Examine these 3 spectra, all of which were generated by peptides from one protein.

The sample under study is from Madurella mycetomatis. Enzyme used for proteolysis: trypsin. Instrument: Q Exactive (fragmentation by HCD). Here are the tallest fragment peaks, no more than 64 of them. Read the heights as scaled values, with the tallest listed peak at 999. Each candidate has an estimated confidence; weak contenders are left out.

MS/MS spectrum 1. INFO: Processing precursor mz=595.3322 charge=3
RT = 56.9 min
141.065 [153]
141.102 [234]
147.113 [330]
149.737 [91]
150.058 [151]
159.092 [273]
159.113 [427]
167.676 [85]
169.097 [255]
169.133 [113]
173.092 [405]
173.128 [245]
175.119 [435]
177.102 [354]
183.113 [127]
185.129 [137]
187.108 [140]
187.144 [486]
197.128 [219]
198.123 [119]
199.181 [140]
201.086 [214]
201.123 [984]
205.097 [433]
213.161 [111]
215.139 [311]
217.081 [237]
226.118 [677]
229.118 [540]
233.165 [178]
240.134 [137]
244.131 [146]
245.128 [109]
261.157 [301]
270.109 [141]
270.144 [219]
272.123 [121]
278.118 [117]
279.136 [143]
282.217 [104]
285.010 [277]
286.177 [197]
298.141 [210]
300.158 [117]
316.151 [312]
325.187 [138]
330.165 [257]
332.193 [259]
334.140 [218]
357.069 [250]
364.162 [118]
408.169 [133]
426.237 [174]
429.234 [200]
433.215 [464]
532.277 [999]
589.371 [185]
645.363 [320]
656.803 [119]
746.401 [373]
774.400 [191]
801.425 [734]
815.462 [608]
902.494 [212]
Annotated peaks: y_1 (147.113), y_2 (261.157), y_3 (332.193), y_5 (532.277), y_6 (645.363), y_7 (746.401), y_9 (902.494), b_2 (201.123), b_3 (316.151), b_4 (429.234), y_2-NH3 (244.131), b_2-H2O (183.113), b_3-H2O (298.141), a_2 (173.128), int PAG (226.118), int APA (240.134), int TAP (270.144), int AEA (272.123), int ITA (286.177), int PAGV (325.187), int TDL (330.165), int PAGVT (426.237)
Suggested sequence: VTDLITAPAGVTLAEANK, probability 99%

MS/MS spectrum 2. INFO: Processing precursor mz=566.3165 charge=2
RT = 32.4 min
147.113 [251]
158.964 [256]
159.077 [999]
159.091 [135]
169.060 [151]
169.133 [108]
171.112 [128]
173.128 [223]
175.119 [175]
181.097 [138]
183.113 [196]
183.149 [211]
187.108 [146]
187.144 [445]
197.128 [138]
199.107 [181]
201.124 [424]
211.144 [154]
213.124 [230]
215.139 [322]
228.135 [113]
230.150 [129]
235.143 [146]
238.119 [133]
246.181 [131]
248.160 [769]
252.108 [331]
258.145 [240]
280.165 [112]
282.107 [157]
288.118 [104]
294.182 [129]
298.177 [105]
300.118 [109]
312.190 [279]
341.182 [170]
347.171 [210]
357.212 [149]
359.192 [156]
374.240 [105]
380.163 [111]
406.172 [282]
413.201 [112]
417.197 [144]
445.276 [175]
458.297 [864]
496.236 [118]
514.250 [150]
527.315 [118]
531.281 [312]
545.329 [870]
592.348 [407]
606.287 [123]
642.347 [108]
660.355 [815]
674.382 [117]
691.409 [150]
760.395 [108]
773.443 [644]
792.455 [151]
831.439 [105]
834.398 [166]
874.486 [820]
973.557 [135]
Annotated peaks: y_1 (147.113), y_2 (248.160), y_4 (458.297), y_5 (545.329), y_6 (660.355), y_7 (773.443), y_8 (874.486), y_9 (973.557), b_2 (159.077), b_3 (258.145), b_4 (359.192), y_5-H2O (527.315), y_6-H2O (642.347), b_4-H2O (341.182), a_3 (230.150), int AV (171.112), int VT-CO (173.128), int VT-H2O (183.113), int PI-CO (183.149), int TL-CO (187.144), int TL-H2O (197.128), int VT (201.124), int PI (211.144), int TL (215.139), int SPI-H2O (280.165), int DSP-H2O (282.107), int PIT-H2O (294.182), int SPI (298.177), int DSP (300.118), int PIT (312.190), int LDSP (413.201), int TLDS (417.197)
Suggested sequence: SAVTLDSPITK, probability 99%

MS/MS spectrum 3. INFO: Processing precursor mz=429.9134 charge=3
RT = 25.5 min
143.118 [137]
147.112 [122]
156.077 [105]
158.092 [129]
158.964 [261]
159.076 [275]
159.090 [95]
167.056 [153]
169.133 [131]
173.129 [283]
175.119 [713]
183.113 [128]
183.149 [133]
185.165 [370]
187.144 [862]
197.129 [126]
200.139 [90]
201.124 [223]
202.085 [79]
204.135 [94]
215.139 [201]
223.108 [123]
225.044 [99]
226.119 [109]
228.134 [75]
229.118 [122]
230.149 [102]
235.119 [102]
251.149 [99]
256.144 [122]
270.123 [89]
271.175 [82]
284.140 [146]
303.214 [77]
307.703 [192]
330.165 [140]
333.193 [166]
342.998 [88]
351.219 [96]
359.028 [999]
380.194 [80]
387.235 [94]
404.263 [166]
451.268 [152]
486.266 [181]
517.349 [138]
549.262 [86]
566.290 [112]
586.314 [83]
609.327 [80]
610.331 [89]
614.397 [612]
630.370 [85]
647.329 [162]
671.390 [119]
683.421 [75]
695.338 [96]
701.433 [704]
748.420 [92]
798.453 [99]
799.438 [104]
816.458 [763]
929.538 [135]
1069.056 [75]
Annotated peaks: y_1 (175.119), y_2 (303.214), y_3 (404.263), y_4 (517.349), y_5 (614.397), y_5²⁺ (307.703), y_6 (701.433), y_6²⁺ (351.219), y_7 (816.458), y_8 (929.538), b_2 (159.076), y_1-NH3 (158.092), y_3-NH3 (387.235), y_6-H2O (683.421), y_7-H2O (798.453), y_7-NH3 (799.438), a_3 (230.149), int TLD (330.165)
Suggested sequence: SAVTLDSPITKR, probability 99%

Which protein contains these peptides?
Inosine-5'-monophosphate dehydrogenase (MMYC01_209257, A0A175VTH6).

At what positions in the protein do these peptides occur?
SAVTLDSPITK (63-73), SAVTLDSPITKR (63-74), VTDLITAPAGVTLAEANK (194-211).

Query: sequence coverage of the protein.
30 of 540 amino acid residues (6%).